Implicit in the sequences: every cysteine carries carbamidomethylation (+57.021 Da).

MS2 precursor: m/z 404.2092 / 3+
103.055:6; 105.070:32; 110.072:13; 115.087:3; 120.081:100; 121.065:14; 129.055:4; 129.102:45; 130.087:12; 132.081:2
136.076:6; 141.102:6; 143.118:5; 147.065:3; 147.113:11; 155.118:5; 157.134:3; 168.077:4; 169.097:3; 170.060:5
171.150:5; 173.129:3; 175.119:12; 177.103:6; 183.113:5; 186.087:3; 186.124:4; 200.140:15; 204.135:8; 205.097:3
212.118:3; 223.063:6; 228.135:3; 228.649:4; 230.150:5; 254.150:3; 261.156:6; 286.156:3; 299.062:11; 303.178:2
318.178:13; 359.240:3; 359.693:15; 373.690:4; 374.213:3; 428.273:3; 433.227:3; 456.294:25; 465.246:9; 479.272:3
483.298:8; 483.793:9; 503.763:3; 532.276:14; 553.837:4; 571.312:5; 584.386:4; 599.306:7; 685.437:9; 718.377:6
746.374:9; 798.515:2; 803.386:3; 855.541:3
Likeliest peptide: FGFRTHFGGGK, very high, 99%
Modifications: none
Bond coverage: 7 of 10
Protein match: Small ribosomal subunit protein eS24 (RPS24, P62847)
Protein's organism: Homo sapiens
Precursor neutral mass: 1209.606 Da
Labelled peaks:
ion	m/z
y1	147.113
y2	204.135
y3	261.156
y4	318.178
y5	465.246
y9^2	503.763
y10^2	532.276
b2	205.097
b6	746.374
b6^2	373.690
y1-H2O	129.102
y1-NH3	130.087
y2-H2O	186.124
a2	177.103
a6	718.377
Imm-H	110.072
Imm-F	120.081

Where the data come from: Taxon: Homo sapiens. The sample: material: peripheral blood mononuclear cells; treatment: inflammatory stimulation plus dexamethasone; extract: cytoplasmic proteins. Fragmentation: HCD.